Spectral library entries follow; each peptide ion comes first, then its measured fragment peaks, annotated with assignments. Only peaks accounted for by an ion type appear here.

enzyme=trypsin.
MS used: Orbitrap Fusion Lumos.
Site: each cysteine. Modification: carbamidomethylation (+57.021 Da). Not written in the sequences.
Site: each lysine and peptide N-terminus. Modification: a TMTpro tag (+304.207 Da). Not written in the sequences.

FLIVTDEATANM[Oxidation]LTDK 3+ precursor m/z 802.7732
217.081 8 int TD
245.076 7 int DE
262.085 10 int NM[Oxidation]
287.134 6 int TAN
305.214 14 cleaved tag
333.123 5 int ANM[Oxidation]
346.123 15 int TDE
417.161 5 int TDEA
451.320 55 y1
452.283 19 b1
565.366 40 b2
566.344 49 y2
649.385 7 y3-H2O
667.394 82 y3
678.450 100 b3
777.519 69 b4
780.478 31 y4
878.564 15 b5
921.475 13 y14++
927.514 9 y5
977.557 7 y6-CH4SO
993.591 23 b6
1041.553 8 y6
1122.637 18 b7
1193.671 12 b8
How sure: 99%

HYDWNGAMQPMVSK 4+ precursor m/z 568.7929
136.075 42 imm. Y
260.105 4 int GAM
305.215 7 cleaved tag
328.168 2 int PMV
360.684 10 b3++
442.273 7 b1
451.319 16 y1
453.725 6 b4++
510.746 16 b5++
538.352 44 y2
539.256 100 b6++
574.775 72 b7++
605.336 5 b2
637.420 27 y3
640.296 11 b8++
720.362 12 b3
865.512 6 y5
1148.554 3 b7
1279.582 2 b8
How sure: 99%